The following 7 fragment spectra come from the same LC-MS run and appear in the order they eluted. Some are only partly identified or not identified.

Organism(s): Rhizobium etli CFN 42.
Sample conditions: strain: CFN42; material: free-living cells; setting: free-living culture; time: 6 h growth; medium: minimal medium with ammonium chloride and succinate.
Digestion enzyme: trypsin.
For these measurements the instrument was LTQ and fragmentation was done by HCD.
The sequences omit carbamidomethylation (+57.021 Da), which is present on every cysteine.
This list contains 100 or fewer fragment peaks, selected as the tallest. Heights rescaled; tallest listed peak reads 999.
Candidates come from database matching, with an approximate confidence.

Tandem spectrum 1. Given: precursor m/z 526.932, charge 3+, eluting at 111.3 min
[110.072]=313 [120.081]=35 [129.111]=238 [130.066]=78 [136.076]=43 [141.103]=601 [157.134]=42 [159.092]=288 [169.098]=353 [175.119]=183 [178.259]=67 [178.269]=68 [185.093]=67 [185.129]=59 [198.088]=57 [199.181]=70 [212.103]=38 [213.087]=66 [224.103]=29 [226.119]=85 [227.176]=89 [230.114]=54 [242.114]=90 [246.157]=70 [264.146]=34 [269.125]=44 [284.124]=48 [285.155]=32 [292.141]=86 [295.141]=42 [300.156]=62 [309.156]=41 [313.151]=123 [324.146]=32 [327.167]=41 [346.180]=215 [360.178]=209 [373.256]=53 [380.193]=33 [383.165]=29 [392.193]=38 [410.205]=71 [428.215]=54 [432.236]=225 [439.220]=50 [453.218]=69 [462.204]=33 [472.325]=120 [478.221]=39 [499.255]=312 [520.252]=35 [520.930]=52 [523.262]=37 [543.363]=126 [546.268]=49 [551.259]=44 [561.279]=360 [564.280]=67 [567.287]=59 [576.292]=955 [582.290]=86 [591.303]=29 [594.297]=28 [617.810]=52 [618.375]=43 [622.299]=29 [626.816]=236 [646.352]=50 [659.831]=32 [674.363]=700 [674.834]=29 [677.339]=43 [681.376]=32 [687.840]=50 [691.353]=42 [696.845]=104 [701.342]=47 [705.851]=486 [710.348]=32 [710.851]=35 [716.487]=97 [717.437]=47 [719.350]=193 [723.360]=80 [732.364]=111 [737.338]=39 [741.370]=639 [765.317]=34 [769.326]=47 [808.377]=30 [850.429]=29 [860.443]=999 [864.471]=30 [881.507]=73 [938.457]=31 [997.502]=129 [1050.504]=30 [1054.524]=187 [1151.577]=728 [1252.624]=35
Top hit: PAGTTPGHWLEWAR, probability 99%
PTMs: none | Protein's organism: Rhizobium etli | Observed mass: 1577.774 Da
Matched peaks: 860.443 [y6], 576.292 [y9++], 1151.577 [y9], 674.363 [y5], 741.370 [y13++], 141.103 [a2], 705.851 [y12++], 561.279 [y4], 169.098 [b2], 110.072 [imm. H], 499.255 [y7++], 159.092 [imm. W], 626.816 [y10++], 432.236 [y3], 360.178 [b8++], 719.350 [b8], 1054.524 [y8], 175.119 [y1], 997.502 [y7], 732.364 [y13-H2O++], 696.845 [y12-H2O++], 292.141 [PGH internal], 582.290 [b7], 226.119 [b3], 410.205 [b5-H2O], 246.157 [y2], 453.218 [b9++], 564.280 [b7-H2O], 300.156 [TTP internal], 567.287 [y9-H2O++], 428.215 [b5], 230.114 [AGT internal], 520.930 [p-H2O+++], 617.810 [y10-H2O++], 701.342 [b8-H2O], 677.339 [y11++], 691.353 [a8], 327.167 [b4], 309.156 [b4-H2O], 478.221 [PGHW internal], 212.103 [AGT-H2O internal], 1252.624 [y10], 324.146 [HW internal], 591.303 [PGHWL internal]

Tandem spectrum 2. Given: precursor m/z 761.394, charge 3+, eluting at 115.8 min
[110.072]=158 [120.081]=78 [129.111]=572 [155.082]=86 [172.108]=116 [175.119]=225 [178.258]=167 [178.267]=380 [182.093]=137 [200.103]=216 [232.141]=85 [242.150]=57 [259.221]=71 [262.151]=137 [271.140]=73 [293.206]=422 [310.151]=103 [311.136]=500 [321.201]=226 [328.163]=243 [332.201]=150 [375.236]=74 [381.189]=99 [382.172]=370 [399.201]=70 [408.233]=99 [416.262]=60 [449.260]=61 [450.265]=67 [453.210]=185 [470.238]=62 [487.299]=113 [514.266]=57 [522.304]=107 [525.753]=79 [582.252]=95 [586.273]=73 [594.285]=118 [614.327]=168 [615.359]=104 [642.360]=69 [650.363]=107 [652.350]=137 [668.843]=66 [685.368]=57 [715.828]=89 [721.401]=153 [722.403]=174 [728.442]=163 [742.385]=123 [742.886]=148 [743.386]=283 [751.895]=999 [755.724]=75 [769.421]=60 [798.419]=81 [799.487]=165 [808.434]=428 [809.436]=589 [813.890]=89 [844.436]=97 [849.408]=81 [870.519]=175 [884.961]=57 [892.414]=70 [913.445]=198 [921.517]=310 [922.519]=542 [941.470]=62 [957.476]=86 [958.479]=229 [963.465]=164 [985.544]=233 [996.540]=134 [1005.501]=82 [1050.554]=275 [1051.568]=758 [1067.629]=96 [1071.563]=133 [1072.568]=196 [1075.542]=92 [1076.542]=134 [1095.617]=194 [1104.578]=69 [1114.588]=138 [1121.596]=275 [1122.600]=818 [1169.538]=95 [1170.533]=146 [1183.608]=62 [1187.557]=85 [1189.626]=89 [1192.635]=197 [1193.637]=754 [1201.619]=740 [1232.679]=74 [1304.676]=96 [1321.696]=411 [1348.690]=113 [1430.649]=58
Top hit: IREDLAALNVHHDIFFSER, probability 90%
PTMs: none | Protein's organism: Rhizobium etli | Observed mass: 2281.160 Da
Matched peaks: 175.119 [y1], 913.445 [y7], 1095.617 [b10], 110.072 [imm. H], 742.886 [b13++], 1170.533 [y9-NH3], 996.540 [b9], 1076.542 [y18-NH3++], 594.285 [y9++], 1067.629 [a10], 1169.538 [y9-H2O], 1187.557 [y9], 798.419 [y6], 525.753 [y8++], 120.081 [imm. F], 755.724 [p-NH3+++], 1232.679 [b11], 769.421 [b7], 685.368 [b12++], 884.961 [y15++], 514.266 [b4]

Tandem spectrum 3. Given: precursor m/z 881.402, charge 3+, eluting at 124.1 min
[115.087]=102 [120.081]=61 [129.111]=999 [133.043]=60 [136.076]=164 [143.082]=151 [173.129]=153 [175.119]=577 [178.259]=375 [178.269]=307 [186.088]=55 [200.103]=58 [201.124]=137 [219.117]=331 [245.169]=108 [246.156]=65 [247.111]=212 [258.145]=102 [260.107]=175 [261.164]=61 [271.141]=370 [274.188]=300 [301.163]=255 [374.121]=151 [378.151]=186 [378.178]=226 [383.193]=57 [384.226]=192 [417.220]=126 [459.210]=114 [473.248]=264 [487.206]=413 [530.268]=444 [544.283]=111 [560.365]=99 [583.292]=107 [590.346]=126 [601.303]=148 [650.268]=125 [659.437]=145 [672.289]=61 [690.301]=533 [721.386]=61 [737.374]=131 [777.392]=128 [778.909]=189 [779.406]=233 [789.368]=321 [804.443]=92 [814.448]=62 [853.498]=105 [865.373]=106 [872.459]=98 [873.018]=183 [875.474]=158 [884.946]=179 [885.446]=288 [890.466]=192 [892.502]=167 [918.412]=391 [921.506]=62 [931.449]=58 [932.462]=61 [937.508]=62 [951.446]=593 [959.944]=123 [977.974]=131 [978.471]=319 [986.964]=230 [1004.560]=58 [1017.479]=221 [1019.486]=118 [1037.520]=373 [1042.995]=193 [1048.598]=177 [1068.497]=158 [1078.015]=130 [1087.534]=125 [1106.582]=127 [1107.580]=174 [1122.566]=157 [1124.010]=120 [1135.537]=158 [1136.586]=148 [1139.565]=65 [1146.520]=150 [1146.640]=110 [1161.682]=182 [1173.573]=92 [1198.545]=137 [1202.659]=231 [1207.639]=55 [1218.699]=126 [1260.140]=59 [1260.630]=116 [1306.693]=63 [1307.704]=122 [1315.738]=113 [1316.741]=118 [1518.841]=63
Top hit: M(ox)VMQYAPEESGEHVFGMTNAGLAR picked at isotope +1, probability 80% or MVM(ox)QYAPEESGEHVFGMTNAGLAR picked at isotope +1, probability 10%
The doubt is over which residue is modified.
Protein's organism: Rhizobium etli | Observed mass: 2641.184 Da (M+1 peak)
Matched peaks under the best match: 951.446 [y18++], 175.119 [y1], 1037.520 [y10], 219.117 [a2], 986.964 [y19++], 247.111 [b2], 378.151 [b3], 136.076 [imm. Y], 1068.497 [y20++], 1136.586 [y11], 417.220 [y8++], 1124.010 [y21-NH3++], 246.156 [y2], 120.081 [imm. F]

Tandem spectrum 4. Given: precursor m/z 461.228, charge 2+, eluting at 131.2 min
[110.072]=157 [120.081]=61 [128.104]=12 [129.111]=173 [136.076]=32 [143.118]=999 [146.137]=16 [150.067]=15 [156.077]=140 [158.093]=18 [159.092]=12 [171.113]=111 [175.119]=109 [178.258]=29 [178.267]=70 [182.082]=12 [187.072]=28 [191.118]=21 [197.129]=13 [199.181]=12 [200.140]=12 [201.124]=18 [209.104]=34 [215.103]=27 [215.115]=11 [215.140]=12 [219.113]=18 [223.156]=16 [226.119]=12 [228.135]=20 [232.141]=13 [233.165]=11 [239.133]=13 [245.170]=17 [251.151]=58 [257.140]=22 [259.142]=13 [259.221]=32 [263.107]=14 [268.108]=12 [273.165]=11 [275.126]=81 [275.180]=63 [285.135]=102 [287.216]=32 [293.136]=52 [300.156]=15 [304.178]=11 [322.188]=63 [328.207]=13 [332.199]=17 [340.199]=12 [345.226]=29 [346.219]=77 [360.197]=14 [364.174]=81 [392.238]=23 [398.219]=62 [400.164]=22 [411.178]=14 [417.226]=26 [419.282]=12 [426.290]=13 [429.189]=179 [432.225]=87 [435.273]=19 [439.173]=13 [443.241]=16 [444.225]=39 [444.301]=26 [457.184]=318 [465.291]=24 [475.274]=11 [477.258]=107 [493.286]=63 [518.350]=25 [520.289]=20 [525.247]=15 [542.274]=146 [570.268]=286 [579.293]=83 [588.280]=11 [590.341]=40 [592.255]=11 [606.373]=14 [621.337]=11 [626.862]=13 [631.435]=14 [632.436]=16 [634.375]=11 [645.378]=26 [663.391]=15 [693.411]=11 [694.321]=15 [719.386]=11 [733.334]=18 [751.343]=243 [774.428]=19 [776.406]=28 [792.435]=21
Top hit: GIGDFHLY, probability 60% or anything else, probability 40%
Observed mass: 920.441 Da
Matched peaks: 143.118 [a2], 457.184 [GDFH internal], 751.343 [y6], 110.072 [imm. H], 171.113 [b2], 432.225 [y3], 579.293 [y4], 398.219 [FHL internal], 120.081 [imm. F], 136.076 [imm. Y], 400.164 [DFH internal], 228.135 [b3], 733.334 [y6-H2O], 694.321 [y5], 200.140 [a3], 182.082 [y1]

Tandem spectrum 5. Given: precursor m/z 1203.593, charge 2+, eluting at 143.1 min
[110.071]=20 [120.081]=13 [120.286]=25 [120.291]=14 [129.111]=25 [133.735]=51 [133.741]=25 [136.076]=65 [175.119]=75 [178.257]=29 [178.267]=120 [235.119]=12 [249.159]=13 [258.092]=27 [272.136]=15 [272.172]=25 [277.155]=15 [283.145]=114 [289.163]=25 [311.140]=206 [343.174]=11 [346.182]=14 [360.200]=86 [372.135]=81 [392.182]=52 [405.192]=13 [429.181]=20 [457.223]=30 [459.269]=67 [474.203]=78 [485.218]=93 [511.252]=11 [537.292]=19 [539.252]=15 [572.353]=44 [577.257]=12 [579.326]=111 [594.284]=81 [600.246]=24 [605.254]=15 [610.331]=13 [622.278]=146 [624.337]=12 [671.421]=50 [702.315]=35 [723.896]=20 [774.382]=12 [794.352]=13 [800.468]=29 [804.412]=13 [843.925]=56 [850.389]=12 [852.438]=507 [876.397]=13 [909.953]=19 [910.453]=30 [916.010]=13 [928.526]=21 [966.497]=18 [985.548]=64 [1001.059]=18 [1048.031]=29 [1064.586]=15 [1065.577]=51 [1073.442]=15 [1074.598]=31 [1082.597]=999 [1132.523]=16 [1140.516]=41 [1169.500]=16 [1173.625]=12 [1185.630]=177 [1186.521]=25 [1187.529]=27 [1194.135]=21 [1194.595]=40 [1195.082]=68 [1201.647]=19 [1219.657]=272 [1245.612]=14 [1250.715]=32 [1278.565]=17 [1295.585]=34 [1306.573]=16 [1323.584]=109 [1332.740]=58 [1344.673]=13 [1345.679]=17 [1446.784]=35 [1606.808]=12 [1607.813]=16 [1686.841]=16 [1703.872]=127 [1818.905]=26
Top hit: YFYLDPCNLHPGQEVIVANR picked at isotope +1, probability 99%
PTMs: only the fixed ones | Protein's organism: Rhizobium etli | Observed mass: 2405.171 Da (M+1 peak)
Matched peaks: 1082.597 [y10], 852.438 [y15++], 1219.657 [y11], 311.140 [b2], 622.278 [PCNLH internal], 1703.872 [y15], 283.145 [a2], 1323.584 [b10], 485.218 [PCNL internal], 360.200 [y3], 372.135 [PCN internal], 474.203 [b3], 175.119 [y1], 459.269 [y4], 136.076 [imm. Y], 985.548 [y9], 1332.740 [y12], 843.925 [y15-NH3++], 392.182 [YLD internal], 1065.577 [y10-NH3], 671.421 [y6], 572.353 [y5], 702.315 [b5], 1446.784 [y13], 1295.585 [a10], 910.453 [y16++ isotope], 1048.031 [y18++], 800.468 [y7], 1187.529 [b9 isotope], 258.092 [PC internal], 1818.905 [y16], 1186.521 [b9], 289.163 [y2], 928.526 [y8], 110.071 [imm. H], 723.896 [y13++], 909.953 [y16++], 1201.647 [y11-H2O], 966.497 [y17++], 1607.813 [y14 isotope], 1169.500 [b9-NH3], 1686.841 [y15-NH3], 1064.586 [y10-H2O], 1073.442 [b8], 277.155 [YL internal], 539.252 [FYLD internal], 272.136 [y2-NH3], 794.352 [b13-H2O++], 249.159 [YL-CO internal], 610.331 [y11++], 120.081 [imm. F], 1606.808 [y14], 624.337 [PGQEVI internal], 235.119 [HP internal], 343.174 [y3-NH3], 511.252 [PGQEV internal]

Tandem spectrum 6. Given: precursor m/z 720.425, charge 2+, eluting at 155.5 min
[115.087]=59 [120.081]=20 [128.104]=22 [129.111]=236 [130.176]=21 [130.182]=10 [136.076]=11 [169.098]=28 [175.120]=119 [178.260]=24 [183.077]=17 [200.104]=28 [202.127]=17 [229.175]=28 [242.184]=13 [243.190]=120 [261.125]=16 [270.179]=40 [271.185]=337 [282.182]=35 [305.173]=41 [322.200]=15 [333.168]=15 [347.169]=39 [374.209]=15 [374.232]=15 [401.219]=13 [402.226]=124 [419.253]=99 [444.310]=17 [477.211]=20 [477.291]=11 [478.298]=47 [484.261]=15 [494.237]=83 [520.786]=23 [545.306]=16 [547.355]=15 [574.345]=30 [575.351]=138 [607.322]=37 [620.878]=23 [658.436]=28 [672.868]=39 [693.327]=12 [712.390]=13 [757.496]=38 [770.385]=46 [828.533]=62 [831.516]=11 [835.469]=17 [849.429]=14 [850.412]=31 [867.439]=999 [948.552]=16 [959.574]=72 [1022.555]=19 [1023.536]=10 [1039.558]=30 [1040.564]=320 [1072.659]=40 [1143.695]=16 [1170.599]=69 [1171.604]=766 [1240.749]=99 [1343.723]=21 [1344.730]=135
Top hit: AQPALMAVSIAVIR, probability 90%
PTMs: none | Protein's organism: Rhizobium etli | Observed mass: 1438.835 Da
Matched peaks: 175.120 [y1], 1240.749 [y12], 959.574 [y9], 828.533 [y8], 1072.659 [y10], 757.496 [y7], 200.104 [b2], 620.878 [y12++], 183.077 [b2-NH3], 1143.695 [y11]

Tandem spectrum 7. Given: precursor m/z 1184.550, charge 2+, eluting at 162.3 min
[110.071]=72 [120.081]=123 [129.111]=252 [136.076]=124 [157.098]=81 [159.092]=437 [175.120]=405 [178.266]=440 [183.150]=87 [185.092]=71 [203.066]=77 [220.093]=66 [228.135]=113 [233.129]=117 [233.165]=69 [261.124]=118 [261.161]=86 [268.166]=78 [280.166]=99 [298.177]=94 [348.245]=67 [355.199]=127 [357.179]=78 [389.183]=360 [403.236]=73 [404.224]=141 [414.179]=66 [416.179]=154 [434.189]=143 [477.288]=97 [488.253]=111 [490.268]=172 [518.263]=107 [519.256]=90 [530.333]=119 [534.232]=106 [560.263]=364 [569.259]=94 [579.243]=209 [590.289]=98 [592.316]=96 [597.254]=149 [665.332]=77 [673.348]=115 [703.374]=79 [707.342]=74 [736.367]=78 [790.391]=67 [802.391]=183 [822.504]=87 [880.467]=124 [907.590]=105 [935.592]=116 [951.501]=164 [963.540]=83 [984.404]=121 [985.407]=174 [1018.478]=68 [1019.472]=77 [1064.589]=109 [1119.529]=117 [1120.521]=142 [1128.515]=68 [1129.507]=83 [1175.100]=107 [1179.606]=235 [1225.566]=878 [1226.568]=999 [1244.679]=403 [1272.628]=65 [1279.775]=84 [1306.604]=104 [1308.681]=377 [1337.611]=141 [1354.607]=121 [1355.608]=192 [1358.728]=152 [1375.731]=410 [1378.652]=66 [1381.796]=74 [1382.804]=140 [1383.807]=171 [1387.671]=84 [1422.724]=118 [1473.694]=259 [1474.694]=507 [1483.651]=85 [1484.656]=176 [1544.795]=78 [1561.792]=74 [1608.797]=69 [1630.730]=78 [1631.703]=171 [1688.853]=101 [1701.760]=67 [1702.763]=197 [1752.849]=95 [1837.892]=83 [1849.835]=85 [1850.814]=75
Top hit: SPIGYFAFEEPGPGDELPCAGR picked at isotope +2, probability 99%
PTMs: only the fixed ones | Protein's organism: Rhizobium etli | Observed mass: 2367.085 Da (M+2 peak)
Matched peaks: 1226.568 [y12 isotope], 1225.566 [y12], 175.120 [y1], 560.263 [y5], 1702.763 [y16 isotope], 1355.608 [y13 isotope], 802.391 [y7], 1484.656 [y14 isotope], 490.268 [a5], 355.199 [b4], 136.076 [imm. Y], 120.081 [imm. F], 1354.607 [y13], 673.348 [y6], 518.263 [b5], 280.166 [b3-H2O], 298.177 [b3], 1483.651 [y14], 157.098 [a2], 736.367 [b7], 1630.730 [y15], 268.166 [PIG internal], 665.332 [b6], 185.092 [b2], 1128.515 [y11], 1701.760 [y16]